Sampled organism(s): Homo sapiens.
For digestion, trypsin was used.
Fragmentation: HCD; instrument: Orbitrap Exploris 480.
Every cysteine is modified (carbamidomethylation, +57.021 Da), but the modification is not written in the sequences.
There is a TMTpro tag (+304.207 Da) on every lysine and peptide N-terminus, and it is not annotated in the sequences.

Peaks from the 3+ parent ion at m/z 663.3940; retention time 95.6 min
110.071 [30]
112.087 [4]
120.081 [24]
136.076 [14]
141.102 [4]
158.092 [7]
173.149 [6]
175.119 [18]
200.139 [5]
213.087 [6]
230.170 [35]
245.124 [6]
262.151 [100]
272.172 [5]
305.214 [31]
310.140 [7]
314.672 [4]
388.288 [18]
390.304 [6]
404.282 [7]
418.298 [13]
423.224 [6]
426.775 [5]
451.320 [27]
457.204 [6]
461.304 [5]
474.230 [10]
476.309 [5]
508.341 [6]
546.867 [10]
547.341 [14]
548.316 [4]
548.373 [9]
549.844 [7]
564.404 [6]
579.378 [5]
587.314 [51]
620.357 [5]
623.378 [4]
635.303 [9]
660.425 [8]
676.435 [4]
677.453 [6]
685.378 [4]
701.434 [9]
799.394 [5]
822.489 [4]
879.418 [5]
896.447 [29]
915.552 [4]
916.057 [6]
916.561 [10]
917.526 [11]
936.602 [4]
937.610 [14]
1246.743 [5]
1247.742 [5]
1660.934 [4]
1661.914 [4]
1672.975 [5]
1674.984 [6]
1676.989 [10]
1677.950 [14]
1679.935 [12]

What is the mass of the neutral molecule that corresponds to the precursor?
From (m/z − 1.00728) × 3 we get 1987.160 Da.

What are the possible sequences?
LELKPPDIPDSR
Match confidence: 99%
Alternative assignments: n/a

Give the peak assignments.
* 112.087 = immonium R-NH3
* 158.092 = y1-NH3
* 175.119 = y1
* 213.087 = int(PD)
* 245.124 = y2-NH3
* 262.151 = y2
* 305.214 = whole tag
* 310.140 = int(PPD)
* 390.304 = a1
* 418.298 = b1
* 423.224 = int(PPDI)
* 457.204 = y4-NH3
* 474.230 = y4
* 546.867 = b4++
* 547.341 = b2
* 587.314 = y5
* 635.303 = int(PPDIPD)
* 660.425 = b3
* 701.434 = b7++
* 799.394 = y7
* 879.418 = y8-NH3
* 896.447 = y8

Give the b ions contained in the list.
b1, b2, b3, b4 and b7.